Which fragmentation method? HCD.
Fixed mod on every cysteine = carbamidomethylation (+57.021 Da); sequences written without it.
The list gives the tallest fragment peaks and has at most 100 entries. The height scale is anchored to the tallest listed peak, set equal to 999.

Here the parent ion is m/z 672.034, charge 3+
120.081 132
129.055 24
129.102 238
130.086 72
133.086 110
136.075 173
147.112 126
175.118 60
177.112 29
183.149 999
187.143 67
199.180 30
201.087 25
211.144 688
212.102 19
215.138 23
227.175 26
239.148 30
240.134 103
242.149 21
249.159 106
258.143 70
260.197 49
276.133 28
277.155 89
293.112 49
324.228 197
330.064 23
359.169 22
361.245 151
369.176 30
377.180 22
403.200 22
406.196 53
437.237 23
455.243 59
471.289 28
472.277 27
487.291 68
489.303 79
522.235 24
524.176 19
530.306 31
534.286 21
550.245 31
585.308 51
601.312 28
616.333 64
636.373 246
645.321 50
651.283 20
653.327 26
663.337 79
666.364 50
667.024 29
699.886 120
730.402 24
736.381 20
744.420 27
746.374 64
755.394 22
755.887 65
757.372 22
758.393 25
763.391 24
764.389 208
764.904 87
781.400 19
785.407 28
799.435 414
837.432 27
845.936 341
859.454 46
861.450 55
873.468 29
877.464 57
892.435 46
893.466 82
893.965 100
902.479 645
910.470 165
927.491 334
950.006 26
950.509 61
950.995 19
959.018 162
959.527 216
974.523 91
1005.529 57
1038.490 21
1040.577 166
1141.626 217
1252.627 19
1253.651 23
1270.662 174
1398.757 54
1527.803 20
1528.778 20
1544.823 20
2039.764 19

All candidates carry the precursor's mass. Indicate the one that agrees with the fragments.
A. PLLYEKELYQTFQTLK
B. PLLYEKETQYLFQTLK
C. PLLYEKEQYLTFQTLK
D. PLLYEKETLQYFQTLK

D, sequence PLLYEKETLQYFQTLK.

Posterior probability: 99%
Fragment matches:
120.08 Imm-F
129.10 y1-18
130.09 y1-17
136.08 Imm-Y
147.11 y1
183.15 a2
187.14 internal-TL-28
199.18 internal-LL-28
211.14 b2
215.14 internal-TL
227.18 internal-LL
240.13 internal-EK-18
242.15 internal-LQ
249.16 internal-LY-28
258.14 internal-EK
260.20 y2
276.13 internal-FQ
277.16 internal-LY
293.11 internal-YE
324.23 b3
359.17 internal-FQT-18
361.25 y3
377.18 internal-FQT
406.20 internal-LYE
437.24 b7(2+)
455.24 y7-18(2+)
471.29 y4-18
472.28 y4-17
487.29 b4
489.30 y4
616.33 b5
636.37 y5
666.36 parent-17(3+)
699.89 y11(2+)
744.42 b6
755.39 y12-18(2+)
755.89 y12-17(2+)
763.39 b12(2+)
799.44 y6
837.43 y13-17(2+)
845.94 y13(2+)
873.47 b7
893.47 y14-18(2+)
893.97 y14-17(2+)
902.48 y14(2+)
910.47 y7-17
927.49 y7
950.01 y15-18(2+)
950.51 y15-17(2+)
959.02 y15(2+)
959.53 y15(2+) M+1
974.52 b8
1040.58 y8
1141.63 y9
1253.65 y10-17
1270.66 y10
1398.76 y11
1527.80 y12